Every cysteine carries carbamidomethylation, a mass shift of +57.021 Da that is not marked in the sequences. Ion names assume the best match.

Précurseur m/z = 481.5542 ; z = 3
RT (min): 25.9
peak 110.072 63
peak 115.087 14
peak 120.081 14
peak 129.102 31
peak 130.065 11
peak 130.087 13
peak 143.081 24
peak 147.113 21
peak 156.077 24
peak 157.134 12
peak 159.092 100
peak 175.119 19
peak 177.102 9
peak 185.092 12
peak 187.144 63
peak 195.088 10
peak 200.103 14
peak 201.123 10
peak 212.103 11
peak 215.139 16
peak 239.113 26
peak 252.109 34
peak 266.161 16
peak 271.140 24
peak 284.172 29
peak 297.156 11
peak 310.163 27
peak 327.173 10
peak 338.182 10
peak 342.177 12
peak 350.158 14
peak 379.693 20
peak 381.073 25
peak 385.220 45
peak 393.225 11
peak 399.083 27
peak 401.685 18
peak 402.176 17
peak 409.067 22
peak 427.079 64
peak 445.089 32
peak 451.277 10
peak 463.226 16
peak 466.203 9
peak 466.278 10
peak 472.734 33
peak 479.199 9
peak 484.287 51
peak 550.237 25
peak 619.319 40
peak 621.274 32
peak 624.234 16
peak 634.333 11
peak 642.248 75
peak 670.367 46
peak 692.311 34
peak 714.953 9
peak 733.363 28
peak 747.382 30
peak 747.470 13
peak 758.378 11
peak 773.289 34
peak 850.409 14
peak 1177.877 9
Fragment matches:
y1 +K	147.113
y2 +H	284.172
y3 +T	385.220
y4 +V	484.287
y5 +W	670.367
b2 +HN	252.109
b6	642.248
b7 +M	773.289
y1-H2O	129.102
y1-NH3	130.087
y2-H2O	266.161
y4-H2O	466.278
y5-NH3++	327.173
b6-H2O	624.234
internal VTH	338.182
Imm-H	110.072
Imm-W	159.092
Proposed sequence: HNTSSDMWVTHK, 0.99
Chemical formula: C61H91N19O20S
Calculated monoisotopic mass: 1441.6408 Da
Error: -0.1 ppm
Backbone bonds with an ion: 7 of 11
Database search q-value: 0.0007
Protein: Fatty acid-2 hydroxylase (A0A0F7SLC0)
Position in protein: 20-31
Species: Phaffia rhodozyma

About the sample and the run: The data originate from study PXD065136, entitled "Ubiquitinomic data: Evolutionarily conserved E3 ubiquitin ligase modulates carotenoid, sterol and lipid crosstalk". Organism of origin: Phaffia rhodozyma. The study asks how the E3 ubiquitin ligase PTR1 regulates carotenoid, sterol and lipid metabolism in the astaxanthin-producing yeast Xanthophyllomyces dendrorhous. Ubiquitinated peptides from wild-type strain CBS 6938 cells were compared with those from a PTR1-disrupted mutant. The sample: strain: CBS 6938; genotype: wild type; material: cells; time: 12 h culture; extract: K-ε-GG ubiquitin remnant peptide enrichment. For digestion, trypsin was used. Tandem mass spectra were obtained on Q Exactive HF-X by means of HCD fragmentation.